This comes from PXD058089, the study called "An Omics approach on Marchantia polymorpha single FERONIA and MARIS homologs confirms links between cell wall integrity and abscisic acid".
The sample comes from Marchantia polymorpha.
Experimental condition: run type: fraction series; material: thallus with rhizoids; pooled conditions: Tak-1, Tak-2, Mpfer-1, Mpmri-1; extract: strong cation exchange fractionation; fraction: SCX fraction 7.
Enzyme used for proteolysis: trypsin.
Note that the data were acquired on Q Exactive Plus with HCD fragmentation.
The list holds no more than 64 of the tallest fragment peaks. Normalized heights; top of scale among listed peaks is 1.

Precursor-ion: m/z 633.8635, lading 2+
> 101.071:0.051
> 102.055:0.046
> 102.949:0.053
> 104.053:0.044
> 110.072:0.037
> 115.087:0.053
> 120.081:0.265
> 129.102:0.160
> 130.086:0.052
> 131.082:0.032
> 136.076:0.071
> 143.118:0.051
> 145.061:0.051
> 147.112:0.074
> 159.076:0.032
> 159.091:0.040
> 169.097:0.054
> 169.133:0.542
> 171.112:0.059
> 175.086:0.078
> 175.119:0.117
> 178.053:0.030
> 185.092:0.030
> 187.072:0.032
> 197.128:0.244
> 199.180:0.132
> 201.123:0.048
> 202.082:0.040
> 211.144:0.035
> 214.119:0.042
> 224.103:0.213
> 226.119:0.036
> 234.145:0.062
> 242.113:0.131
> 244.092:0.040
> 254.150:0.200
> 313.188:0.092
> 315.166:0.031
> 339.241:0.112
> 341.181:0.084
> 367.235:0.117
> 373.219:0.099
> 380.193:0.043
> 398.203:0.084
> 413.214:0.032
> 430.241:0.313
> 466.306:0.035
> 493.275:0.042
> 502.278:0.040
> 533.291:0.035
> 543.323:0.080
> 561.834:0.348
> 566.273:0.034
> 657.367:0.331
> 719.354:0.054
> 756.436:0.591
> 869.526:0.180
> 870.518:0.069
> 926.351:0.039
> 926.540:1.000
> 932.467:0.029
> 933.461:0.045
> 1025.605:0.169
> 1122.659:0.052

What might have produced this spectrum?
* GSPVGIVNIGPTR, 99%

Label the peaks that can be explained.
int(GI-CO) at 143.118; b2 at 145.061; int(PV-CO) at 169.133; int(GI) at 171.112; y1 at 175.119; int(SP) at 185.092; int(PV) at 197.128; a3 at 214.119; b3-H2O at 224.103; b3 at 242.113; int(PVG) at 254.150; a4 at 313.188; b4 at 341.181; int(PVGI) at 367.235; y3 at 373.219; b5-H2O at 380.193; b5 at 398.203; y4-NH3 at 413.214; y4 at 430.241; int(PVGIV) at 466.306; b6-H2O at 493.275; y5 at 543.323; y11++ at 561.834; y6 at 657.367; y7 at 756.436; y8 at 869.526; y9 at 926.540; y10 at 1025.605; y11 at 1122.659

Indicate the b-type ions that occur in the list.
b2, b3, b4 and b5.

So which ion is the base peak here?
m/z 926.540: y9, the last 9 residues (GIVNIGPTR), charge 1+.